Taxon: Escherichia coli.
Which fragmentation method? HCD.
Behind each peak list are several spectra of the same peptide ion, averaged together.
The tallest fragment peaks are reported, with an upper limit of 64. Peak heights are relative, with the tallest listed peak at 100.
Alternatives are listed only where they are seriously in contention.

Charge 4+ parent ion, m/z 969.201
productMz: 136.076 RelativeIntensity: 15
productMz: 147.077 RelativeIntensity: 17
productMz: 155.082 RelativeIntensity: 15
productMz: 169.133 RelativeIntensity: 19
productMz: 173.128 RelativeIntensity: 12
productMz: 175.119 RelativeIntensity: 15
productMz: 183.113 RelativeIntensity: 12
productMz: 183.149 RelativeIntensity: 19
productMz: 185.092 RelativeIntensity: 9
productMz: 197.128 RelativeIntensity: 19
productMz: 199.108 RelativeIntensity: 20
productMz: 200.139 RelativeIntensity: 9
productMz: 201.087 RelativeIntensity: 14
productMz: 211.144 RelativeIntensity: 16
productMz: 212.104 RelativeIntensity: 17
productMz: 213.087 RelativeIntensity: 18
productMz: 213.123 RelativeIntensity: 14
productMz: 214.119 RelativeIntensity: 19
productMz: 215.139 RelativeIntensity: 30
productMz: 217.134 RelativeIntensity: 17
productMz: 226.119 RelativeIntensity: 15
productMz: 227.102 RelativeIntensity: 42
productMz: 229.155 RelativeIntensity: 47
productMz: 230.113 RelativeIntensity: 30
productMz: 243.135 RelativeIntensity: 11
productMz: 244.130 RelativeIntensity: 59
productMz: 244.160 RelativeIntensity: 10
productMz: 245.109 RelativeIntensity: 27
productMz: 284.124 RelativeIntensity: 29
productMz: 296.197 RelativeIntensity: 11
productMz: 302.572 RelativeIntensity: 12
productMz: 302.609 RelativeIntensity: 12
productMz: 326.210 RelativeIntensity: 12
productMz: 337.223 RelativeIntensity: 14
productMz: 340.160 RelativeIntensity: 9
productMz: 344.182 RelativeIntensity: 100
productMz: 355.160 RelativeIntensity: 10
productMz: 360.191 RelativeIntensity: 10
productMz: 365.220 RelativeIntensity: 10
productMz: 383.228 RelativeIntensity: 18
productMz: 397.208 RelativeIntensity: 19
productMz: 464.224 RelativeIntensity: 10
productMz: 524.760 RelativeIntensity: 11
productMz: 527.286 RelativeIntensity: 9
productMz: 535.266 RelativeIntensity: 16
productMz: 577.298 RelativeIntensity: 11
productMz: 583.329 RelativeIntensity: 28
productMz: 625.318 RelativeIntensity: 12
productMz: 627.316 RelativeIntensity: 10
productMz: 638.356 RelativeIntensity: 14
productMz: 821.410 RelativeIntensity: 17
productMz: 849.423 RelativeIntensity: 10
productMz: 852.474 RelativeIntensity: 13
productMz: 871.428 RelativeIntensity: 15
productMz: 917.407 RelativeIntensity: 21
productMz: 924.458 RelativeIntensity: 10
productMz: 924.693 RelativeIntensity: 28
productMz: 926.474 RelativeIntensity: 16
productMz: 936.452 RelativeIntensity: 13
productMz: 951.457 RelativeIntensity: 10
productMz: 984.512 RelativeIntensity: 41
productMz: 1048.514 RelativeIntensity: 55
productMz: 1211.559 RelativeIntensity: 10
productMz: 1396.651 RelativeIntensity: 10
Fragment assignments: 175.119 y1 +R, 464.224 y4 +AM(ox)A, 535.266 y5 +A, 951.457 y9, 1048.514 y10 +P, 524.760 y10 2+, 1211.559 y11 +Y, 1396.651 y13 +GQ, 201.087 b2 +AE, 917.407 b9, 984.512 y10-CH4SO, 136.076 immonium Y
ID: AEVM(ox)DVANAVLDGTDAVM(ox)LSAETAAGQYPSETVAAM(ox)AR [tentative, 60%]